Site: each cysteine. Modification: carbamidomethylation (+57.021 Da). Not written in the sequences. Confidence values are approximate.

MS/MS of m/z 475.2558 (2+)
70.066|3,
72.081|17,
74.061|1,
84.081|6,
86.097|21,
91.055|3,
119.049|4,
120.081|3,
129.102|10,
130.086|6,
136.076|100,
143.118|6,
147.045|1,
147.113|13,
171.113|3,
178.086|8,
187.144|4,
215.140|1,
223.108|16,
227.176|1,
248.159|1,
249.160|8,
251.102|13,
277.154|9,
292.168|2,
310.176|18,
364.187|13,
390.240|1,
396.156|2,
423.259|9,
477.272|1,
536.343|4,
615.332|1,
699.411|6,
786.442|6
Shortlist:
* YSYIIYK (confidence 99%)
Modified residues: none; Elemental formula: C48H68N8O12; Cleavages seen: 6 of 6; Measured neutral mass: 948.497 Da; Order taken from the database: none
Peak assignments:
ion	m/z
y(1)	147.113
y(2)	310.176
y(3)	423.259
y(4)	536.343
y(5)	699.411
y(6)	786.442
b(2)	251.102
y(1)-18	129.102
y(1)-17	130.086
y(2)-18	292.168
b(3)-18	396.156
a(2)	223.108
int(II)	227.176
int(YI-28)	249.160
int(YI)	277.154
int(SYI)	364.187
int(YII)	390.240
int(SYII)	477.272
imm(K-17)	84.081
imm(L/I)	86.097
imm(Y)	136.076

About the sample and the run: The origin of the sample is Dreissena polymorpha. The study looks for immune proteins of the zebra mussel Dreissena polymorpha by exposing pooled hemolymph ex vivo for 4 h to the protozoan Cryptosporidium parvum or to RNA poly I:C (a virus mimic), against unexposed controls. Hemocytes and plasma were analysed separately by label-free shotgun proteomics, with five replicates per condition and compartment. Peptides were generated by digestion with trypsin. Measurements were performed with Q Exactive HF as the instrument.